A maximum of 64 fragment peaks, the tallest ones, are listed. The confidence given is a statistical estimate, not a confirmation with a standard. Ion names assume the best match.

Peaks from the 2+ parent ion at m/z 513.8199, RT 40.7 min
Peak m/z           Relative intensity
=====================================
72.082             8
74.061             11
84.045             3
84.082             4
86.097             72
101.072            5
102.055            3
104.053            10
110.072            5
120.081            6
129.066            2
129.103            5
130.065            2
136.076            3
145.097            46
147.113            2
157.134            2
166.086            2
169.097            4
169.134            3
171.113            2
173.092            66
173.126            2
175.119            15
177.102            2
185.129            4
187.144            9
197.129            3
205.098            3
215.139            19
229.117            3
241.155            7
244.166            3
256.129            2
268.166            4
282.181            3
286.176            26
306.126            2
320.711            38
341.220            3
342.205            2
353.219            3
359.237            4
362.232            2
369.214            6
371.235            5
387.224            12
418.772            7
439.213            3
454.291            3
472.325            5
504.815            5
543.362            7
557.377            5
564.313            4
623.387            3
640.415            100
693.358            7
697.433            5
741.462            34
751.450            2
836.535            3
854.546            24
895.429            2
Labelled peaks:
  74.061 a1
  86.097 imm(L/I)
  145.097 a2
  157.134 internal AL-CO
  169.097 internal PA
  173.092 b2
  175.119 y1
  185.129 internal AL
  187.144 internal LT-CO
  197.129 internal LT-H2O
  215.139 internal LT
  268.166 b3-H2O
  282.181 internal PAL
  286.176 b3
  320.711 y6^2
  353.219 internal PALA
  359.237 y3
  362.232 y7-H2O^2
  369.214 b4-H2O
  371.235 y7^2
  387.224 b4
  418.772 y8-H2O^2
  454.291 y9-H2O^2
  472.325 y4
  504.815 p-H2O^2
  543.362 y5
  623.387 y6-NH3
  640.415 y6
  741.462 y7
  836.535 y8-H2O
  854.546 y8
Hits:
1) TALTPALAIR	almost certain
Formula: C46H83N13O13; Theoretical neutral mass: 1025.6233 Da; Explained intensity: 82%; Bonds covered: 7 of 9; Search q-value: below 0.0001; Protein match: HigA family addiction module antidote protein (GPY51_06950, A0A6L9JLG9); Measured neutral mass: 1025.625 Da; Order taken from the database: T1-A2, A8-I9

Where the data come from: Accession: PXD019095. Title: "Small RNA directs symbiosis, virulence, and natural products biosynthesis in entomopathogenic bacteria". organism=Photorhabdus laumondii. Cleaved with trypsin. Recorded on Q Exactive.